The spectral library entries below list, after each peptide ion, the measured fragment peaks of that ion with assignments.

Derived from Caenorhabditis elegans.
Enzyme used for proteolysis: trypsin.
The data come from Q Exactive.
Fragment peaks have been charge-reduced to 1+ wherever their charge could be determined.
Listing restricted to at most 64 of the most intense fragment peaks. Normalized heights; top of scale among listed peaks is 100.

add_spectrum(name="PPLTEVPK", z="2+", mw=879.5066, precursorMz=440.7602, peak_list={142.061: 9, 142.383: 2, 147.076: 5, 147.112: (33, "y1"), 152.056: 7, 157.133: 25, 158.093: 8, 159.076: 4, 159.091: 3, 161.091: 3, 173.127: 3, 175.119: 26, 183.113: 3, 183.149: 12, 185.128: 5, 201.124: 6, 211.144: 4, 214.930: 2, 223.071: 5, 226.154: (15, "y2-H2O"), 233.093: 4, 235.108: 13, 240.098: 35, 244.165: (66, "y2"), 245.095: 2, 249.097: 3, 249.160: 3, 250.118: 8, 258.107: 6, 260.196: 5, 308.198: (4, "b3"), 338.183: 22, 339.172: 6, 340.168: 7, 343.236: (7, "y3"), 383.230: (7, "y7-H2O++"), 384.692: 3, 409.245: (2, "b4"), 423.215: 6, 438.204: 2, 451.265: 26, 522.304: 31, 523.305: 58, 531.315: 3, 538.286: (35, "b5"), 540.301: (19, "internal PLTEV"), 549.304: 3, 573.324: (18, "y5"), 576.259: 3, 602.356: 5, 609.358: (14, "a6"), 621.372: 17, 622.375: 51, 631.310: 5, 635.253: 5, 637.356: (40, "b6"), 686.409: (13, "y6"), 695.312: 8, 733.402: 6, 783.461: (91, "y7"), 880.515: (100, "p")})
Match probability: 0.99

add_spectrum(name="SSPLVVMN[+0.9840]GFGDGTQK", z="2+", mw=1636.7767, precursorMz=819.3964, peak_list={147.113: (7, "y1"), 162.091: 5, 174.160: 6, 183.149: (51, "internal PL-CO"), 196.398: 5, 211.144: (83, "internal PL"), 212.230: 4, 254.113: (40, "b3-H2O"), 272.125: (15, "b3"), 310.211: (62, "internal PLV"), 357.213: (11, "a4"), 367.199: (10, "b4-H2O"), 381.285: 5, 385.208: (55, "b4"), 409.279: (11, "internal PLVV"), 415.229: (6, "y4-H2O"), 433.241: (39, "y4"), 448.258: 7, 466.266: (9, "b5-H2O"), 484.275: (32, "b5"), 486.284: 5, 605.293: (30, "y6"), 667.095: 5, 752.355: (6, "y7"), 805.445: 5, 809.378: (58, "y8"), 839.674: 5, 924.401: (32, "y9"), 993.952: 5, 1055.443: (89, "y10"), 1154.520: (100, "y11"), 1155.508: 44, 1253.576: (55, "y12"), 1463.719: (11, "y14")})
Match probability: 0.99

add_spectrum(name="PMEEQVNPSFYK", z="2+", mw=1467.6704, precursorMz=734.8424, peak_list={147.113: (13, "y1"), 150.384: 6, 152.056: 7, 153.102: 91, 201.105: (100, "a2"), 229.100: (83, "b2"), 231.855: 7, 247.318: 6, 310.176: (22, "y2"), 358.143: (48, "b3"), 487.185: (11, "b4"), 495.221: (7, "internal PSFY"), 522.200: 8, 615.252: 12, 635.342: 8, 641.333: (73, "y5"), 664.262: 11, 755.374: (42, "y6"), 854.439: (23, "y7"), 881.386: 9, 932.239: 8, 965.478: (10, "y8-NH3"), 982.486: 7, 1111.541: (17, "y9"), 1121.754: 9, 1202.343: 9, 1240.586: (90, "y10"), 1371.620: (42, "y11")})
Match probability: 0.99